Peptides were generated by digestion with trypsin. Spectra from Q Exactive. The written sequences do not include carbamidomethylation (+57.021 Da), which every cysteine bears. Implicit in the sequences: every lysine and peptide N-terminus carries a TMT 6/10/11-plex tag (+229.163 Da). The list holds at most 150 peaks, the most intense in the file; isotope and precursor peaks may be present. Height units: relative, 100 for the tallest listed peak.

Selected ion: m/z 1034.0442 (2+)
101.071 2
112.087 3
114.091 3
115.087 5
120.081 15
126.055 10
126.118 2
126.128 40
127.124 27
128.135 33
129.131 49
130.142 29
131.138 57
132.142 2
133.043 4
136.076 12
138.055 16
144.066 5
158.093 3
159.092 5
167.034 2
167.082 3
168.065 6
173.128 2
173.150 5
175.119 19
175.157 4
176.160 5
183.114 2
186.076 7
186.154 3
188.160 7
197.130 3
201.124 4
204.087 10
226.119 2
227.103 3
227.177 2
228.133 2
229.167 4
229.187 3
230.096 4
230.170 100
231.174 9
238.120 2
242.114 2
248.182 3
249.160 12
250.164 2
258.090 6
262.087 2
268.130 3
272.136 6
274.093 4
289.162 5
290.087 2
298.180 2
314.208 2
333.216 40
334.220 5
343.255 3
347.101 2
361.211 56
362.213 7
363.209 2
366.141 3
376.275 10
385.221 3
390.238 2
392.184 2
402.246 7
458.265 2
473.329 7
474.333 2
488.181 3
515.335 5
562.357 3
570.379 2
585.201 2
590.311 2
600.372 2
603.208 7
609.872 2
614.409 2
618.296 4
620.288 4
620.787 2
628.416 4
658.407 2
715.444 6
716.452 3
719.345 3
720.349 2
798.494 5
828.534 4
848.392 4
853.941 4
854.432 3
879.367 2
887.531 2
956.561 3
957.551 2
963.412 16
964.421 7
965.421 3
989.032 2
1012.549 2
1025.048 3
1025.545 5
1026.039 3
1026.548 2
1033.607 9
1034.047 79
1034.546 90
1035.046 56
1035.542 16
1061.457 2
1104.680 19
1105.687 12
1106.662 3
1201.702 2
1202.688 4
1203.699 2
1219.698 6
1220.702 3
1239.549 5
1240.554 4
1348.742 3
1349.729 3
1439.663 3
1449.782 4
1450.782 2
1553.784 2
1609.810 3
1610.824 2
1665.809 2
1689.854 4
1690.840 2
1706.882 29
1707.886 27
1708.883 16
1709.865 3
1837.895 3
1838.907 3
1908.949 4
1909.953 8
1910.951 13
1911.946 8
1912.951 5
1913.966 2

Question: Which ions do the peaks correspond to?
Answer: y3 at 402.246, y4 at 515.335, y5 at 628.416, y7 at 828.534, y9 at 1104.680, y10 at 1219.698, y11 at 1348.742, y12 at 1449.782, y13 at 1609.810, y14 at 1706.882, y14++ at 853.941, b1 at 361.211, b2 at 458.265, b3 at 618.296, b4 at 719.345, b5 at 848.392, b6 at 963.412, b8 at 1239.549, b10 at 1439.663, y1-H2O at 114.091, y3-NH3 at 385.221, y10-H2O at 1201.702, y10-NH3 at 1202.688, y14-NH3 at 1689.854, a1 at 333.216, a3 at 590.311, precursor-H2O++ at 1025.048, precursor-NH3++ at 1025.545, precursor++ at 1034.047, LSL internal at 314.208, DYL internal at 392.184, PCTE internal at 488.181, PCTED internal at 603.208, immonium R-NH3 at 112.087, immonium C(cam) at 133.043, immonium Y at 136.076, whole tag at 230.170, tag reporter at 126.118, tag reporter at 126.128, tag reporter at 127.124, tag reporter at 128.135, tag reporter at 129.131, tag reporter at 130.142, tag reporter at 131.138, tag reporter M+1 at 132.142, whole tag M+1 at 231.174, a1 M+1 at 334.220, b1 M+1 at 362.213, b4 M+1 at 720.349, b6 M+1 at 964.421, b6 M+2 at 965.421, precursor-NH3++ M+1 at 1026.039, precursor-NH3++ M+2 at 1026.548, precursor++ M+1 at 1034.546, precursor++ M+2 at 1035.046, precursor++ M+3 at 1035.542, y9 M+1 at 1105.687, y10-NH3 M+1 at 1203.699, y10 M+1 at 1220.702, b8 M+1 at 1240.554, y12 M+1 at 1450.782, y13 M+1 at 1610.824, y14 M+1 at 1707.886, y14 M+2 at 1708.883

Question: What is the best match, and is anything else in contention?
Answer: MPCTEDYLSLILNRL
Chance of being right: 98%

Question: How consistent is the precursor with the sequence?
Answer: Expected m/z 1034.0444; deviation -0.2 ppm.